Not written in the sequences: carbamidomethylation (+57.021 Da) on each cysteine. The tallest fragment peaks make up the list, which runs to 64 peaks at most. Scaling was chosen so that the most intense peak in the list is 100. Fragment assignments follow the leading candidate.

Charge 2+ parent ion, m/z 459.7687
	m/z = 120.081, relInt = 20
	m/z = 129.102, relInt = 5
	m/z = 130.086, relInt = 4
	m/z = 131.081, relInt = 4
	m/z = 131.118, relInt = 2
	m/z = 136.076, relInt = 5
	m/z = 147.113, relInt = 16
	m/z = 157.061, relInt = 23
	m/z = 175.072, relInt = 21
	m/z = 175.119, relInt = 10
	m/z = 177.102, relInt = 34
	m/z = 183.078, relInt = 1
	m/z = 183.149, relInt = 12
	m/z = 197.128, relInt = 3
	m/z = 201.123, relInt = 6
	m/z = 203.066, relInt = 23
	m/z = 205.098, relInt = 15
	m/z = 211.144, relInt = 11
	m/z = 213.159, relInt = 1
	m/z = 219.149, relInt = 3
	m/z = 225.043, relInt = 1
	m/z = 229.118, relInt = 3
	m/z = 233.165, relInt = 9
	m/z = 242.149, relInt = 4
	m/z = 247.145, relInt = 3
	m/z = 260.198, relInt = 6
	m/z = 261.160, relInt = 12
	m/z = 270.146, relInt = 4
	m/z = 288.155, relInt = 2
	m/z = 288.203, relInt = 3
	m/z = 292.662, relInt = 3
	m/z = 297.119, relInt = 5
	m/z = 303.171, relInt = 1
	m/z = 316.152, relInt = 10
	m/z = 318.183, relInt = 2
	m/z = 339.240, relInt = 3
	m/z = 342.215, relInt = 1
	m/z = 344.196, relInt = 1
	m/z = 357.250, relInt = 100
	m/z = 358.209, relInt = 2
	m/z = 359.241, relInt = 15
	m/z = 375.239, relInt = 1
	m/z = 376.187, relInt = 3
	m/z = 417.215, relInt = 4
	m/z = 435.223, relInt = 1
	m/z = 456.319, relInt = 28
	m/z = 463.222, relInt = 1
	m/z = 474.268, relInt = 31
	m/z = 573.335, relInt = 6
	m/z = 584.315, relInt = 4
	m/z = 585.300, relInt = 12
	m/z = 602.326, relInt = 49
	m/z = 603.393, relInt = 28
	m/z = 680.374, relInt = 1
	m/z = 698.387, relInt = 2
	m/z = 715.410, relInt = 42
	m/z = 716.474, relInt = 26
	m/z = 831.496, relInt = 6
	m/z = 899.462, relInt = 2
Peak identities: y(1) +K (147.113), y(2) +I (260.198), y(3) +P (357.250), y(4) +V (456.319), y(5) +F (603.393), y(6) +L (716.474), y(7) +D (831.496), b(2) +SD (203.066), b(3) +L (316.152), b(4) +F (463.222), y(1)-H2O (129.102), y(1)-NH3 (130.086), y(3)-H2O (339.240), a(2) (175.072), a(3) (288.155), a(4) (435.223), PI-CO internal (183.149), VP internal (197.128), DL-CO internal (201.123), PI internal (211.144), FV-CO internal (219.149), DL internal (229.118), LF-CO internal (233.165), FV internal (247.145), LF internal (261.160), FVP internal (344.196), DLF internal (376.187), imm(F) (120.081)
Top hit: SDLFVPIK
Assignment confidence: 99%
Next best: nothing close
Theoretical neutral mass: 917.5222 Da
Precursor mass error: +0.7 ppm
Matched intensity: 56%
Bonds covered: 7 of 7
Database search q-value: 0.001
Organism: Trichoplusia ni
Observed mass: 917.523 Da
Order taken from the database: none

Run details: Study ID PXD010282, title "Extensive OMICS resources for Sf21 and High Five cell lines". The study's record names Spodoptera frugiperda and Trichoplusia ni. The proteins underwent trypsin digestion. Note that fragments of known charge are reported as if singly charged.